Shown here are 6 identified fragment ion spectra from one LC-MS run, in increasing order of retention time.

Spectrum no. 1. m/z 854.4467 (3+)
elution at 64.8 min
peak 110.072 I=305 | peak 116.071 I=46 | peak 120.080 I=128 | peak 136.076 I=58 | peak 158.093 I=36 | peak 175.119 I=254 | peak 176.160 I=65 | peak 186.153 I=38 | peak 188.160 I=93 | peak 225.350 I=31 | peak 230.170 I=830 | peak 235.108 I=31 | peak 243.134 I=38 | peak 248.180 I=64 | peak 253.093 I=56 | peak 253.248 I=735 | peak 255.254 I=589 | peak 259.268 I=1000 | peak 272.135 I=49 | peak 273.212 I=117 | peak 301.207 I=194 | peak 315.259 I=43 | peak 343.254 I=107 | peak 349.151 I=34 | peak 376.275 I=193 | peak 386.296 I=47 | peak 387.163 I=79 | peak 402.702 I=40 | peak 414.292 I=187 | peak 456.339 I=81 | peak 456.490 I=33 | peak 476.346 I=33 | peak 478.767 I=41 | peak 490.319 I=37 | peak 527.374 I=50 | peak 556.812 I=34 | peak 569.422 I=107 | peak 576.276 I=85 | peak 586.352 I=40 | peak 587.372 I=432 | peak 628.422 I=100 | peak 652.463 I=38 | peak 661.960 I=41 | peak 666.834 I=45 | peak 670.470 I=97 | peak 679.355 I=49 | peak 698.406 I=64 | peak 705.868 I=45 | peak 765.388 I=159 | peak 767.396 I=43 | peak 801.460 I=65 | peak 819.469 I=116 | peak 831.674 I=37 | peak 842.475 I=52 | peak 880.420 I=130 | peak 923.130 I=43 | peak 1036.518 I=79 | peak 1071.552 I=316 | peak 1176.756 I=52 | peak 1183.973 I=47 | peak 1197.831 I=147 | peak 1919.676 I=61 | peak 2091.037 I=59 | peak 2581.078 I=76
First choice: [+229.1629]-ILLTC[+45.9877]HDFNSQGIEQPNK[+229.1629] [strong, 90%]
Precursor neutral mass: 2560.318 Da
Assigned peaks: {"376.275": "y(1) +K[+229.1629]", "490.319": "y(2) +N", "587.372": "y(3) +P", "343.254": "b(1) +[+229.1629]-I", "456.339": "b(2) +L", "569.422": "b(3) +L", "670.470": "b(4) +T", "819.469": "b(5) +C[+45.9877]", "478.767": "b(6)++ +H", "1071.552": "b(7) +D", "666.834": "b(9)++ +FN", "1036.518": "b(16)++", "698.406": "y(4)-NH3", "652.463": "b(4)-H2O", "801.460": "b(5)-H2O", "315.259": "a(1)", "349.151": "FNS internal", "387.163": "NSQG internal", "110.072": "immonium H", "120.080": "immonium F", "230.170": "cleaved tag"}

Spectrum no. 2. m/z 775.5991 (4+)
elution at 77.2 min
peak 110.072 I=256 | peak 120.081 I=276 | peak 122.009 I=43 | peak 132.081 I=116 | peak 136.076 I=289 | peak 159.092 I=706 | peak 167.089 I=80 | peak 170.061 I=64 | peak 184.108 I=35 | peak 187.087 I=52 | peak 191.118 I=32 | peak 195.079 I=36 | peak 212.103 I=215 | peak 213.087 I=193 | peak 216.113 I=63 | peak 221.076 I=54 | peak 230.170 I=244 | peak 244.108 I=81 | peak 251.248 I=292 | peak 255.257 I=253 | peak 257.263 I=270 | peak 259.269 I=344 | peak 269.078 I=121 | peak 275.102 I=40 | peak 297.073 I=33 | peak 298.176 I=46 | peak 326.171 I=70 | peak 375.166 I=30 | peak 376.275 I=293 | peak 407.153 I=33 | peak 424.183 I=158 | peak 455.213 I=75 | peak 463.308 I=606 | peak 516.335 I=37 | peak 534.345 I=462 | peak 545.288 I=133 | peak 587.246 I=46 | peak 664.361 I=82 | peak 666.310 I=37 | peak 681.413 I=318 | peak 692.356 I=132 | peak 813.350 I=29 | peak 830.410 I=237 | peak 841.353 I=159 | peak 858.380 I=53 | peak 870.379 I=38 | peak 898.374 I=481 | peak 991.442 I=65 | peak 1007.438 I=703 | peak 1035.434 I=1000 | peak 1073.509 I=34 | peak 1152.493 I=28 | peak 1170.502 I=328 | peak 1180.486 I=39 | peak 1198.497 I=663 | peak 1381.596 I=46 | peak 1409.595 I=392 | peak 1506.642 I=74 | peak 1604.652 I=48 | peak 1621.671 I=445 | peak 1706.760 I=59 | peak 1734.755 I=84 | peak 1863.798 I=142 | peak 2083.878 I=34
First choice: [+229.1629]-GSGNFC[+45.9877]GHYPNPDIEYGWC[+45.9877]FASK[+229.1629] [strong, 90%]
Precursor neutral mass: 3098.367 Da
Assigned peaks: {"376.275": "y(1) +K[+229.1629]", "463.308": "y(2) +S", "534.345": "y(3) +A", "681.413": "y(4) +F", "830.410": "y(5) +C[+45.9877]", "1073.509": "y(7) +GW", "545.288": "b(4)", "692.356": "b(5) +F", "841.353": "b(6) +C[+45.9877]", "898.374": "b(7) +G", "1035.434": "b(8) +H", "1198.497": "b(9) +Y", "1409.595": "b(11) +PN", "1506.642": "b(12) +P", "1621.671": "b(13) +D", "1734.755": "b(14) +I", "1863.798": "b(15) +E", "2083.878": "b(17) +YG", "516.335": "y(3)-H2O", "1180.486": "b(9)-H2O", "1604.652": "b(13)-NH3", "664.361": "a(5)", "870.379": "a(7)", "1007.438": "a(8)", "1170.502": "a(9)", "1381.596": "a(11)", "1706.760": "a(14)", "184.108": "PN-CO internal", "212.103": "PN internal", "213.087": "PD internal", "216.113": "GW-CO internal", "244.108": "GW internal", "269.078": "FC[+45.9877]-CO internal", "297.073": "FC[+45.9877] internal", "326.171": "PDI internal", "375.166": "YPN internal", "424.183": "PNPD internal", "455.213": "PDIE internal", "666.310": "PNPDIE internal", "110.072": "immonium H", "120.081": "immonium F", "136.076": "immonium Y", "159.092": "immonium W", "230.170": "cleaved tag"}

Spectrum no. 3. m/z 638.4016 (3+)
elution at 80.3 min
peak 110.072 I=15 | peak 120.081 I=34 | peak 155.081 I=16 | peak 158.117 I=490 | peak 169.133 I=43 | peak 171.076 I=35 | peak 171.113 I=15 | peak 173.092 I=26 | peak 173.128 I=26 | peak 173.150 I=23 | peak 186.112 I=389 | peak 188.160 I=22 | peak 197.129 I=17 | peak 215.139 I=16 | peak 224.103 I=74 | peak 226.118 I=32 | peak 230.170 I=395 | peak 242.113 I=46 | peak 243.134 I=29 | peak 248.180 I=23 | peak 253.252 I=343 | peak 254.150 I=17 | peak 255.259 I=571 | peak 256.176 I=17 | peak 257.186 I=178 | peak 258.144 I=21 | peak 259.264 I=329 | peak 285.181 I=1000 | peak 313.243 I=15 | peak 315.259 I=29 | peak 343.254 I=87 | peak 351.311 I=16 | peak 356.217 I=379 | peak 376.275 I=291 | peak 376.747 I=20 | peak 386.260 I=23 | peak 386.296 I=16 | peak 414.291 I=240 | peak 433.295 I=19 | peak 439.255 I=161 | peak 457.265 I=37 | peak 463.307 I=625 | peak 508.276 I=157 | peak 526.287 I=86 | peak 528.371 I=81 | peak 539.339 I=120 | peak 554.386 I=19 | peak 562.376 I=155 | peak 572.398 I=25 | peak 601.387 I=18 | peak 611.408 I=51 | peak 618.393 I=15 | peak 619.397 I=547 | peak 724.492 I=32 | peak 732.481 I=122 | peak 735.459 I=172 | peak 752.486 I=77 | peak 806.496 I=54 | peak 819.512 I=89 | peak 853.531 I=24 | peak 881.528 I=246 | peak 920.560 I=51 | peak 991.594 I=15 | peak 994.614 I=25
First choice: (+229.16)-LAPQLEILAPVK(+229.16)Y [strong, 90%]
Modified residues: a TMT 6/10/11-plex tag on the N-terminus and a TMT 6/10/11-plex tag on K12; Chemical formula: C86[13C]8H155N17[15N]2O22; Intensity explained: 18%; Backbone bonds with an ion: 8 of 12; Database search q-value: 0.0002; Precursor neutral mass: 1912.183 Da
Assigned peaks: {"539.339": "y(2) +K(+229.16)Y", "735.459": "y(4) +PV", "806.496": "y(5) +A", "343.254": "b(1) +(+229.16)-L", "414.291": "b(2) +A", "752.486": "b(5) +PQL", "881.528": "b(6) +E", "994.614": "b(7) +I", "315.259": "a(1)", "386.296": "a(2)", "724.492": "a(5)", "853.531": "a(6)", "230.170": "cleaved tag"}

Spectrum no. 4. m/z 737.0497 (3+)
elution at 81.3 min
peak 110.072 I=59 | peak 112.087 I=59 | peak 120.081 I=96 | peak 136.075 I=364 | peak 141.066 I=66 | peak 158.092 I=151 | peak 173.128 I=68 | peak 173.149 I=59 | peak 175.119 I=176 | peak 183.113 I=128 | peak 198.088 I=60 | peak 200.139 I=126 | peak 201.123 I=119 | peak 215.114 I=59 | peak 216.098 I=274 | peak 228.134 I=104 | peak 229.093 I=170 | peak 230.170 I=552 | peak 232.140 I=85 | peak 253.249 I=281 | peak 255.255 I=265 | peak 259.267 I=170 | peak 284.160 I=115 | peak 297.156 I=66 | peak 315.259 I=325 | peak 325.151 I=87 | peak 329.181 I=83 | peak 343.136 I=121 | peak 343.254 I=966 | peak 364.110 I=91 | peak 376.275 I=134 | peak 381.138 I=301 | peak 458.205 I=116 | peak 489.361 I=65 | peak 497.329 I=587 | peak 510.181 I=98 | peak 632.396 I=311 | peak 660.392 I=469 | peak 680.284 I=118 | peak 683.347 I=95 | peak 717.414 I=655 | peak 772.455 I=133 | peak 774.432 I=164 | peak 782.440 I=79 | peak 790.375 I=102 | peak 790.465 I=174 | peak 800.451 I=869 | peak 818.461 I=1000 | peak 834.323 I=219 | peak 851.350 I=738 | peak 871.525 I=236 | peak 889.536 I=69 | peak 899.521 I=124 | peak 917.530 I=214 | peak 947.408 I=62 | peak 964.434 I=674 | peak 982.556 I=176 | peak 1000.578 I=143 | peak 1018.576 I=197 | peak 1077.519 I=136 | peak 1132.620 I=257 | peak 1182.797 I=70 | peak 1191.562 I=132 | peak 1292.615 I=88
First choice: [+229.1629]-LPGYGTVTNIINGGLEC[+45.9877]GR [strong, 90%]
Precursor neutral mass: 2208.127 Da
Assigned peaks: {"175.119": "y(1) +R", "232.140": "y(2) +G", "381.138": "y(3) +C[+45.9877]", "510.181": "y(4) +E", "680.284": "y(6) +GL", "851.350": "y(8) +NG", "964.434": "y(9) +I", "1077.519": "y(10) +I", "1191.562": "y(11) +N", "1292.615": "y(12) +T", "343.254": "b(1) +[+229.1629]-L", "497.329": "b(3) +PG", "660.392": "b(4) +Y", "717.414": "b(5) +G", "818.461": "b(6) +T", "917.530": "b(7) +V", "1018.576": "b(8) +T", "1132.620": "b(9) +N", "158.092": "y(1)-NH3", "215.114": "y(2)-NH3", "364.110": "y(3)-NH3", "834.323": "y(8)-NH3", "947.408": "y(9)-NH3", "800.451": "b(6)-H2O", "899.521": "b(7)-H2O", "315.259": "a(1)", "632.396": "a(4)", "790.465": "a(6)", "889.536": "a(7)", "173.128": "TV-CO internal", "183.113": "TV-H2O internal", "198.088": "TN-H2O internal", "200.139": "NI-CO internal", "201.123": "TV internal", "216.098": "TN internal", "228.134": "NI internal", "229.093": "NGG internal", "329.181": "TNI internal", "112.087": "immonium R-NH3", "136.075": "immonium Y", "230.170": "cleaved tag"}

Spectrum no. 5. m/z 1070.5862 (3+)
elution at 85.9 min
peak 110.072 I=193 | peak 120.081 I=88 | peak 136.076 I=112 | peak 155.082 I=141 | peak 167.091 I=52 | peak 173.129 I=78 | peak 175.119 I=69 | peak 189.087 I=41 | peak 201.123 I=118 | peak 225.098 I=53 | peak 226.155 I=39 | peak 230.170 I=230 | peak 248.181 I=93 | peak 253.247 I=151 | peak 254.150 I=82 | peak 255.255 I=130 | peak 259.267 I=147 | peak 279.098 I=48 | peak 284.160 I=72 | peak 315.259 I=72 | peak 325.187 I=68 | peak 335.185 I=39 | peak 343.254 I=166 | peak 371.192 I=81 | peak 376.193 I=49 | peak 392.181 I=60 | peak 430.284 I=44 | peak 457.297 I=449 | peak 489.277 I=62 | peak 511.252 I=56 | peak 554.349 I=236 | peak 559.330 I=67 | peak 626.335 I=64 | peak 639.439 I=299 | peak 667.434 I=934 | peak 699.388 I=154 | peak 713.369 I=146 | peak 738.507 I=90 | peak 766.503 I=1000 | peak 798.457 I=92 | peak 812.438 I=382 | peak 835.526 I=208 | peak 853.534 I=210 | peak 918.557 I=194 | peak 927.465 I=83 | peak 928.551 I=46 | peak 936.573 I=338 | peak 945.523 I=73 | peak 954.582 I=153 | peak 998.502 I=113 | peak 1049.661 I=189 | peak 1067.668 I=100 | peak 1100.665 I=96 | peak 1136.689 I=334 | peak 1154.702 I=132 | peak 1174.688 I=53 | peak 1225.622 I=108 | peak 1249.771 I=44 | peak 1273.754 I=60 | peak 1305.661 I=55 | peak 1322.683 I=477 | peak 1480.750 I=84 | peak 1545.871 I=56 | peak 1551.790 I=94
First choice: (+229.16)-LNPLVSTLSLYDIAGTPGVAADVSHINSR [very strong, 99%]
Modified residues: a TMT 6/10/11-plex tag on the N-terminus; Chemical formula: C139[13C]4H234N37[15N]O45; Intensity explained: 82%; Backbone bonds with an ion: 22 of 28; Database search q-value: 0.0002; Protein: Malate dehydrogenase (KIW84_044187, A0A9D5AQ33); Precursor neutral mass: 3208.737 Da
Assigned peaks: {"175.119": "y(1) +R", "376.193": "y(3) +NS", "489.277": "y(4) +I", "626.335": "y(5) +H", "713.369": "y(6) +S", "812.438": "y(7) +V", "927.465": "y(8) +D", "998.502": "y(9) +A", "1225.622": "y(12) +GVA", "1322.683": "y(13) +P", "1480.750": "y(15) +GT", "1551.790": "y(16) +A", "343.254": "b(1) +(+229.16)-L", "457.297": "b(2) +N", "554.349": "b(3) +P", "667.434": "b(4) +L", "766.503": "b(5) +V", "853.534": "b(6) +S", "954.582": "b(7) +T", "1067.668": "b(8) +L", "1154.702": "b(9) +S", "1545.871": "b(12) +LYD", "1305.661": "y(13)-NH3", "835.526": "b(6)-H2O", "936.573": "b(7)-H2O", "1049.661": "b(8)-H2O", "1136.689": "b(9)-H2O", "1249.771": "b(10)-H2O", "315.259": "a(1)", "639.439": "a(4)", "738.507": "a(5)", "155.082": "PG internal", "173.129": "LS-CO internal", "189.087": "ST internal", "201.123": "LS internal", "225.098": "SH internal", "254.150": "PGV internal", "279.098": "YD internal", "325.187": "NPL internal", "392.181": "LYD internal", "511.252": "PGVAAD internal", "110.072": "immonium H", "136.076": "immonium Y", "230.170": "cleaved tag"}

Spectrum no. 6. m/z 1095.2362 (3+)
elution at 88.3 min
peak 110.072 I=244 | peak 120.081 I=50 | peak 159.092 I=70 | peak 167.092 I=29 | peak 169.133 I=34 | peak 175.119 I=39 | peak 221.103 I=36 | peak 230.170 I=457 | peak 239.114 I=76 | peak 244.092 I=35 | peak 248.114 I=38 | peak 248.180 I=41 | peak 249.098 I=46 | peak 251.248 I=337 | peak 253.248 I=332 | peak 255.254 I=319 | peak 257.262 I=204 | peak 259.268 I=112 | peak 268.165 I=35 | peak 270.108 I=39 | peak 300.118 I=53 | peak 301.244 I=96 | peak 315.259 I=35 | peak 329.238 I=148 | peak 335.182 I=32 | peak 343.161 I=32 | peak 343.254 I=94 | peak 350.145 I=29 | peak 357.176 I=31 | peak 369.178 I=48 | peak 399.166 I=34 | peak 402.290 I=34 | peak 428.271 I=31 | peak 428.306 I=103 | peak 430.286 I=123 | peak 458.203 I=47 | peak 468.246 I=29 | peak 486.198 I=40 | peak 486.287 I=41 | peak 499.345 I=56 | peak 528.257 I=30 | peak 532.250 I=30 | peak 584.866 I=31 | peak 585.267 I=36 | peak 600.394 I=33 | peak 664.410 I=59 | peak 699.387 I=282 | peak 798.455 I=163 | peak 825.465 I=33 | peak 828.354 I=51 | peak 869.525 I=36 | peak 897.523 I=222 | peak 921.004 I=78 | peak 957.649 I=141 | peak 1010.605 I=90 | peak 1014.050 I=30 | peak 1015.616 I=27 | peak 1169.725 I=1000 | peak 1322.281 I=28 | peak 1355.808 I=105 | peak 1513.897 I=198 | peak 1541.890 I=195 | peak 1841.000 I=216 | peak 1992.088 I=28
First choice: (+229.16)-VVATK(+229.16)PDWWPSDWVQDLQQHTAFA [strong, 90%]
Modified residues: a TMT 6/10/11-plex tag on the N-terminus and a TMT 6/10/11-plex tag on K5; Chemical formula: C148[13C]8H225N35[15N]2O41; Intensity explained: 51%; Backbone bonds with an ion: 10 of 23; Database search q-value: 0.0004; Precursor neutral mass: 3282.687 Da
Assigned peaks: {"329.238": "b(1) +(+229.16)-V", "428.306": "b(2) +V", "499.345": "b(3) +A", "600.394": "b(4) +T", "957.649": "b(5) +K(+229.16)", "1169.725": "b(7) +PD", "1355.808": "b(8) +W", "1541.890": "b(9) +W", "1841.000": "b(12) +PSD", "921.004": "b(12)++", "1014.050": "b(13)++ +W", "528.257": "y(5)-H2O", "301.244": "a(1)", "1513.897": "a(9)", "300.118": "PSD internal", "343.161": "VQD internal", "357.176": "QDL internal", "399.166": "PDW internal", "486.198": "WPSD internal", "585.267": "PSDWV internal", "110.072": "immonium H", "120.081": "immonium F", "159.092": "immonium W", "230.170": "cleaved tag"}

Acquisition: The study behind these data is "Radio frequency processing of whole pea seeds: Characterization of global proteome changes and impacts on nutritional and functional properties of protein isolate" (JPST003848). Sample: Lathyrus oleraceus subsp. oleraceus. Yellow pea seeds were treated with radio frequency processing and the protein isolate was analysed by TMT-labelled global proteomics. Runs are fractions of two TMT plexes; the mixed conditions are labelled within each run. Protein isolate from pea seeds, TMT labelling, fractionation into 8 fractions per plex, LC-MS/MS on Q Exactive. Conditions of this sample: material: seed protein isolate. Protein cleavage by trypsin. Measurements were performed with Q Exactive as the instrument.